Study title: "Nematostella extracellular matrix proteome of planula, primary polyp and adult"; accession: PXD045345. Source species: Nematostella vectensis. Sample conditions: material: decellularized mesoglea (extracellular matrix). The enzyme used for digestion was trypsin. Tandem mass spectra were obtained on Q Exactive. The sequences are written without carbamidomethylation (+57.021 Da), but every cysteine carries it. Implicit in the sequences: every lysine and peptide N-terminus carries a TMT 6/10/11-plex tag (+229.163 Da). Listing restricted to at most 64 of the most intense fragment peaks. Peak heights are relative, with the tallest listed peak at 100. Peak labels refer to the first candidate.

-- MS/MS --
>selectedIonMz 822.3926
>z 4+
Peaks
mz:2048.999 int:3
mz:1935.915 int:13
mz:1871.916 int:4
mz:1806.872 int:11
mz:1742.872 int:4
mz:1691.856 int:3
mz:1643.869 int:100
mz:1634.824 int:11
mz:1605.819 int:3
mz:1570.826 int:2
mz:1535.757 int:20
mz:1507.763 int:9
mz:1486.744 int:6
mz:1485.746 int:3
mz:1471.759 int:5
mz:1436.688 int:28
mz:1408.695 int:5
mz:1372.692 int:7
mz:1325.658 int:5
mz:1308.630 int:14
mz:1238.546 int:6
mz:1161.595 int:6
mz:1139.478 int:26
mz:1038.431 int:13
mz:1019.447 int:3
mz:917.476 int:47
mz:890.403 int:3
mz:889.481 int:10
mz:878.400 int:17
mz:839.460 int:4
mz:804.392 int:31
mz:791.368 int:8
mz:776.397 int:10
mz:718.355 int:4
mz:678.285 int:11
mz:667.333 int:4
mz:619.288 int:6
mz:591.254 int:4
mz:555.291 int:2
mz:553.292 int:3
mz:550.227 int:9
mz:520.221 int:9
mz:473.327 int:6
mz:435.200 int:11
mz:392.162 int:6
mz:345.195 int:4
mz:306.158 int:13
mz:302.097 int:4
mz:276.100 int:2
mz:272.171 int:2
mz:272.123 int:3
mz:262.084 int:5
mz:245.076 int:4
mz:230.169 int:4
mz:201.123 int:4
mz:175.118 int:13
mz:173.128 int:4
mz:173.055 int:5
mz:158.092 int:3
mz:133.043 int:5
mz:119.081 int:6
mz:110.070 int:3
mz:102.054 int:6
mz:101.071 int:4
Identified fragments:
immonium Q 101.071
immonium E 102.054
immonium H 110.070
immonium C(cam) 133.043
y1-NH3 158.092
GD internal 173.055
VT-CO internal 173.128
y1 175.118
VT internal 201.123
cleaved tag 230.169
DE internal 245.076
TC internal 262.084
VGD internal 272.123
M(+15.99)Q internal 276.100
GDE internal 302.097
y2 306.158
PFM(+15.99) internal 392.162
y3 435.200
PFM(+15.99)Q internal 520.221
y4 550.227
b3 553.292
PFM(+15.99)QV internal 619.288
b4 667.333
y5 678.285
PFM(+15.99)QVV internal 718.355
a5 776.397
y6 791.368
b5 804.392
y7 878.400
a6 889.481
b6 917.476
y8 1038.431
y9 1139.478
b8 1161.595
y10 1238.546
b9 1308.630
b10-CH4SO 1372.692
a10 1408.695
b10 1436.688
b11-CH4SO 1471.759
a11 1507.763
b11 1535.757
b12-CH4SO 1570.826
b12 1634.824
b13 1691.856
b14-CH4SO 1742.872
b14 1806.872
b15-CH4SO 1871.916
b15 1935.915
b16 2048.999
Peptide matches:
1) GHENHIPFM(+15.99)QVVGDELVTCSLQDEMR 99%
Modified residues: oxidation on M9; Calculated monoisotopic mass: 3285.5420 Da; Error: -0.2 ppm; Intensity explained: 75%; Bond coverage: 22 of 25; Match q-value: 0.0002; Precursor neutral mass: 3285.541 Da